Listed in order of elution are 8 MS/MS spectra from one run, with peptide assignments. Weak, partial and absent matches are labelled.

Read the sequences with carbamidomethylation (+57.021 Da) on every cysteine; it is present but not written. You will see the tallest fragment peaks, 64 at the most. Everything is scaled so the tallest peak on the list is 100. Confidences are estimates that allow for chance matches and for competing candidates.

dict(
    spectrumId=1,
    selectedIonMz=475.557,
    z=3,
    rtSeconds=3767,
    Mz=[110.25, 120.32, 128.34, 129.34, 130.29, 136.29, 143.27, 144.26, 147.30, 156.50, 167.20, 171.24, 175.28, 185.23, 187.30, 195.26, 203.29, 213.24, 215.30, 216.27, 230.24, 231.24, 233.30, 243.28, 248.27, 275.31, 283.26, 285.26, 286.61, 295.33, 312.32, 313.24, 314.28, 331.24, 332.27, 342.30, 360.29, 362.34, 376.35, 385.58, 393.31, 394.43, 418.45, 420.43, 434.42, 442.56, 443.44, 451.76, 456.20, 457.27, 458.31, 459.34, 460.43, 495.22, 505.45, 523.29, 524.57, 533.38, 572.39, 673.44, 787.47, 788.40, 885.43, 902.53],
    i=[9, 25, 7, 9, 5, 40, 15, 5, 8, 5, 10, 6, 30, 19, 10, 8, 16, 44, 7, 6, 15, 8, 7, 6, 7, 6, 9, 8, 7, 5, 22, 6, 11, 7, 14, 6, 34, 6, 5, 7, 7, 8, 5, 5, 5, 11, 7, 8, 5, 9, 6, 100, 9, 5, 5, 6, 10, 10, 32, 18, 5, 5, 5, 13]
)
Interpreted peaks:
imm(H) 110.25
imm(F) 120.32
imm(Y) 136.29
y1 175.28
a2 185.23
b2-18 195.26
b2 213.24
y3(2+) 230.24
y2 312.32
a3 332.27
b3-18 342.30
b3 360.29
y6(2+) 394.43
y7(2+) 451.76
y3 459.34
y3 iso1 460.43
b4 523.29
y8-18(2+) 524.57
y8(2+) 533.38
y4 572.39
y5 673.44
y6 787.47
y7 902.53
First choice: [+26.0157]-EGFYDNTIFHR - 80%

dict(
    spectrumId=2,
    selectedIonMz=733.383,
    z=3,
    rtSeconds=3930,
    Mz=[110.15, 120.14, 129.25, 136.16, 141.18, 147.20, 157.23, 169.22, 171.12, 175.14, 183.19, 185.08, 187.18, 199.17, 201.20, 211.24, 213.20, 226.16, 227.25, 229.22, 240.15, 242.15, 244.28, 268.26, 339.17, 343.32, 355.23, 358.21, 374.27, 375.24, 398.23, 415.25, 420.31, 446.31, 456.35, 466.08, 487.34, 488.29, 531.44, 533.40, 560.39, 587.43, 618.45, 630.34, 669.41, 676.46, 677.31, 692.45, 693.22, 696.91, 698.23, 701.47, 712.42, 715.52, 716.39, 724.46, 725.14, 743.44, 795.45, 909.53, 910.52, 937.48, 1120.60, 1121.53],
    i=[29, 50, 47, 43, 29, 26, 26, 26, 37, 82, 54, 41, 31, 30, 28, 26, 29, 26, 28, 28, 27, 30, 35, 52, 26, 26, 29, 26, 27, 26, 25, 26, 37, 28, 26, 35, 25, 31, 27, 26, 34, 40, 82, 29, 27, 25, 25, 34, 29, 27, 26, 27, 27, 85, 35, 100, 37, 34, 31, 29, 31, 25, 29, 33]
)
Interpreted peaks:
imm(H) 110.15
imm(F) 120.14
b2(2+) or y1-18 129.25
y1 147.20
y3(2+) 187.18
a2 or b4(2+) 229.22
b2-17 240.15
y2-18 242.15
y3-18 355.23
a3 358.21
b13(2+) 701.47
y7 725.14
y9 909.53
First choice: KKEASSGSFDNHLAHSAGLIK isolated at M+1 - 30% or KEASSGSFDNHLAHSAGLIKK isolated at M+1 - 10%
More than one sequence is compatible with the scan.

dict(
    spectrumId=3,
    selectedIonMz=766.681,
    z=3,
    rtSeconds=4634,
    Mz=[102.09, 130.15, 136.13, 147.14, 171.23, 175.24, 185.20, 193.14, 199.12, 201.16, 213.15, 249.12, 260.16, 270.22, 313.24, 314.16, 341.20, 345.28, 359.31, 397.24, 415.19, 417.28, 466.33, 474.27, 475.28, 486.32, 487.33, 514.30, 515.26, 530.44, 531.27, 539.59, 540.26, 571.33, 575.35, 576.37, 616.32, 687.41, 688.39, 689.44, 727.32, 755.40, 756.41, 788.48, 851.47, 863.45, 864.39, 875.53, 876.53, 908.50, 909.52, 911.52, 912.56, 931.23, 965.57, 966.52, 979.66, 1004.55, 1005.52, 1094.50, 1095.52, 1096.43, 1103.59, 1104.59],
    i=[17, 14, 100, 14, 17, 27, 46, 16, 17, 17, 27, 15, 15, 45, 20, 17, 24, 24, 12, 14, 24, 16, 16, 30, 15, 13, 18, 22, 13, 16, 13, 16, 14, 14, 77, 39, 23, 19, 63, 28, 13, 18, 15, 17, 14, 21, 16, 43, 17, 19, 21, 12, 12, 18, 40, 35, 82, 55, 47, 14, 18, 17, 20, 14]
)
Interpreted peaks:
imm(Y) 136.13
y1 175.24
y4(2+) 270.22
b6(2+) or a4 345.28
y4 539.59
b10(2+) 540.26
y13(2+) 755.40
b7 788.48
b8 875.53
b8 iso1 876.53
First choice: GADERCVSFGVNMGDYHLNR isolated at M+1 - 25%

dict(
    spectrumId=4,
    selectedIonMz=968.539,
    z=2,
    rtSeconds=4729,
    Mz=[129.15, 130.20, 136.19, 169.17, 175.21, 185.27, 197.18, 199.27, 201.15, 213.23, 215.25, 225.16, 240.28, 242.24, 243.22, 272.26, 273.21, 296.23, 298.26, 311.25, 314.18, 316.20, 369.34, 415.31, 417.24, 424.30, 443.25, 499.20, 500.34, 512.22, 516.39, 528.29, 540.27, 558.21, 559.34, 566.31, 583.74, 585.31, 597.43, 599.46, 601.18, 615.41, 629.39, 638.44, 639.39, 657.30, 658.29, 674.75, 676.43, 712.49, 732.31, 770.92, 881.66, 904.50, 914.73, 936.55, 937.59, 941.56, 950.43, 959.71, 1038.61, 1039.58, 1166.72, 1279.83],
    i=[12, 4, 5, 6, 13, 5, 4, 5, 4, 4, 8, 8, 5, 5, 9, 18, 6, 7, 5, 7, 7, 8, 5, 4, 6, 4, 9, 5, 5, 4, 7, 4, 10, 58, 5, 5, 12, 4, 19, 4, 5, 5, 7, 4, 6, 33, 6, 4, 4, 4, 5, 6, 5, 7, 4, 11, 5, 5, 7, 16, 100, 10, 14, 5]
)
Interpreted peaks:
y1 175.21
a2 215.25
b2-18 225.16
b2 243.22
y2 272.26
b3-18 296.23
b3 314.18
a4 415.31
b4 443.25
b5-18 540.27
b5 558.21
b5 iso1 559.34
y11(2+) 583.74
y5 597.43
a6 629.39
b6-18 639.39
b6 657.30
b6 iso1 658.29
y6 712.49
y9 941.56
parent-18(2+) 959.71
y10 1038.61
y10 iso1 1039.58
y11 1166.72
y12 1279.83
First choice: [+42.0106]-VTAEDVLKPGTADILVPR - 90%
Elemental formula: C86H146N22O28 | Theoretical neutral mass: 1935.0677 Da | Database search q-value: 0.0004

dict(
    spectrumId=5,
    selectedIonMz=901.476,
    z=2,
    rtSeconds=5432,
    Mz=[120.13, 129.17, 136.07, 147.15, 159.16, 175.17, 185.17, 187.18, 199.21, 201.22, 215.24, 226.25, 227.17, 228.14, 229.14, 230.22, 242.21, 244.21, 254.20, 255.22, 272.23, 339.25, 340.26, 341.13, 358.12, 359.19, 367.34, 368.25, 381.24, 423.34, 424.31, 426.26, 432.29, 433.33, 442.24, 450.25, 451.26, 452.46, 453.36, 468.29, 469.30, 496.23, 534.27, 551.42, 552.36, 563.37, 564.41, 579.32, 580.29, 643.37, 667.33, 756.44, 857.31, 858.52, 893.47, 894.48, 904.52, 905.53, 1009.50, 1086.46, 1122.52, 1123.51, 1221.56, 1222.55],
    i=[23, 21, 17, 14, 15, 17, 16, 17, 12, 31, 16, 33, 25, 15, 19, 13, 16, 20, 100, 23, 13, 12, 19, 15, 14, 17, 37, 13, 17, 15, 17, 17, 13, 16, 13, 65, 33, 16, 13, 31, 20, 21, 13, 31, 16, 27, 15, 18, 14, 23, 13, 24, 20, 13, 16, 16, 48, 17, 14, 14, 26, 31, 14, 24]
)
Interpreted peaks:
imm(F) 120.13
y1 175.17
a2 226.25
b2 254.20
a3 339.25
b3 367.34
b3 iso1 368.25
y3 423.34
b4-18 450.25
b4 468.29
y4-17 534.27
y4 551.42
b5-18 563.37
y7 893.47
y9 1122.52
y10 1221.56
First choice: [+26.0157]-LNLTLVNDQVDQTFR - 45% or [+26.0157]-LNLTIVNDQVDQTFR - 45%
Leucine and isoleucine cannot be told apart here.

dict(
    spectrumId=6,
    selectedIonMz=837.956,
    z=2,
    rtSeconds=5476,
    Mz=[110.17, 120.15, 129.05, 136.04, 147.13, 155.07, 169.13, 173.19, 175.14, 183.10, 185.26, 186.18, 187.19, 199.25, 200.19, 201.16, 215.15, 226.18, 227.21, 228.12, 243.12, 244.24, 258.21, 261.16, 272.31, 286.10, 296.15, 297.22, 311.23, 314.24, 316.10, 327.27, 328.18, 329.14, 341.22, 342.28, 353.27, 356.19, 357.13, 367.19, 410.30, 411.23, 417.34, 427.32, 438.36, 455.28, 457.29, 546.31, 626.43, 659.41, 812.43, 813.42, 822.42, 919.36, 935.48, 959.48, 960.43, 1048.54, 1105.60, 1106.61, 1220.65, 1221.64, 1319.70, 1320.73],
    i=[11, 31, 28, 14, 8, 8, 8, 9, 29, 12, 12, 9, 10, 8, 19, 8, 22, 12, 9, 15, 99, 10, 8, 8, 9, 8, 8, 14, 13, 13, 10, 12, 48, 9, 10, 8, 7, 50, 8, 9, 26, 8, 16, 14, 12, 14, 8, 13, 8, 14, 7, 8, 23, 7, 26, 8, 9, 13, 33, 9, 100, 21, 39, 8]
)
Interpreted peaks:
b2 129.05
imm(Y) 136.04
y1 175.14
a3 215.15
b3-17 226.18
b3 243.12
y2-18 286.10
a4 328.18
b4 356.19
b4 iso1 357.13
y3 417.34
a5 427.32
b5-17 438.36
b5 455.28
y4 546.31
y5 659.41
y6 822.42
y7 935.48
y8 1048.54
y9 1105.60
y9 iso1 1106.61
y10 1220.65
y10 iso1 1221.64
y11 1319.70
y11 iso1 1320.73
First choice: GANLVN[+0.9840]GLLYIELER - 95%
Elemental formula: C75H123N19O24 | Theoretical neutral mass: 1673.8988 Da | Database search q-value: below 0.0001

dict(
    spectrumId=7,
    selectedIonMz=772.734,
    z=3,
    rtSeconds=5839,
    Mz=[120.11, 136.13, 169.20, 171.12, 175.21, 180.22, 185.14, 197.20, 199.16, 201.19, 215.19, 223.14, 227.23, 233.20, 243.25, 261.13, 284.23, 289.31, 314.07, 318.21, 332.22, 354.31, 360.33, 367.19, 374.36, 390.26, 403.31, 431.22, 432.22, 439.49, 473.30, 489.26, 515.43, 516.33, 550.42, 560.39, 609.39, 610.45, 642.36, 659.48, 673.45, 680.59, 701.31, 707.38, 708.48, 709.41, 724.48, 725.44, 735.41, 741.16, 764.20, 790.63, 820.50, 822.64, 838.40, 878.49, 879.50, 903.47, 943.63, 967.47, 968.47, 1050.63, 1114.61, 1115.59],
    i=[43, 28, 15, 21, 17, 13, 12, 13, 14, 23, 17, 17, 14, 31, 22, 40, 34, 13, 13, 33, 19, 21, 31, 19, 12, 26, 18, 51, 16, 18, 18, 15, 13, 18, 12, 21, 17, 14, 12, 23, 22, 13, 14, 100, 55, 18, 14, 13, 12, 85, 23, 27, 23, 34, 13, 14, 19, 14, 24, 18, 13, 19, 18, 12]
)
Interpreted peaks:
imm(F) 120.11
b2 171.12
y1 175.21
b3 284.23
y2 289.31
y6(2+) 354.31
y3 360.33
b4 431.22
b4 iso1 432.22
y4 473.30
a5 516.33
b6 673.45
y6 707.38
y6 iso1 708.48
y12(2+) 724.48
y19(3+) 735.41
y7 820.50
y14(2+) 822.64
y16(2+) 943.63
First choice: IGIM[+15.9949]LEVPSMVFM[+31.9898]LPHLANR - 50% or IGIM[+15.9949]LEVPSM[+31.9898]VFMLPHLANR - 35%
The fragments leave the site open.

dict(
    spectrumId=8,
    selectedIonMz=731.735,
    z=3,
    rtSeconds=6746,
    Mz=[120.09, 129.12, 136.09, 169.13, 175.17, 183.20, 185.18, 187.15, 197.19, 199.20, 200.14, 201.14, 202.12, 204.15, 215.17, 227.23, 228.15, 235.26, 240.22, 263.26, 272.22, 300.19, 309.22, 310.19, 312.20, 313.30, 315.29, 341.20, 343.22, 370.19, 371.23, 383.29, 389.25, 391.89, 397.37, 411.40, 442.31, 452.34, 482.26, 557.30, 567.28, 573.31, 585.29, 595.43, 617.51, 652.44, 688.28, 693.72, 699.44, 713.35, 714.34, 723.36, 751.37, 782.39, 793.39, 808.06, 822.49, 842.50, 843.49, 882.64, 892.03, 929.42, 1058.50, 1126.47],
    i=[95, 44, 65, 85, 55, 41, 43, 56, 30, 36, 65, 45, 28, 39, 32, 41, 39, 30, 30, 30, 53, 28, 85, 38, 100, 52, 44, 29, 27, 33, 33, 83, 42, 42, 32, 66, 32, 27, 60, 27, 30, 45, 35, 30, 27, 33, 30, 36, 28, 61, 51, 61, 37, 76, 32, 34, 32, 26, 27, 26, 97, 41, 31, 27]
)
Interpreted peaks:
imm(F) 120.09
y1 175.17
a2 227.23
y2 272.22
y6(2+) 343.22
y3 371.23
b3 383.29
y4 442.31
b4 482.26
y5 557.30
b5 595.43
b6 652.44
b7 723.36
y7 782.39
b8 822.49
y8 929.42
y9 1058.50
First choice: [+42.0106]-IVQVIGAVVDVEFPQDAVPR - 90%
Elemental formula: C100H161N25O30 | Theoretical neutral mass: 2192.1841 Da | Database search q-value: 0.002

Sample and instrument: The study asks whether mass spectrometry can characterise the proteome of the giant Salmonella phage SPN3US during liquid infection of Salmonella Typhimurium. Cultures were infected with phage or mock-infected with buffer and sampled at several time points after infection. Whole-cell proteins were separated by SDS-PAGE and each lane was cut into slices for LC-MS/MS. Experimental condition: organism: Salmonella enterica serovar Typhimurium; material: cells; medium: M9CA medium with glucose. The enzyme used for digestion was trypsin. MS/MS acquired on Orbitrap Fusion Lumos. Expect fragment mass errors of up to 0.5 m/z.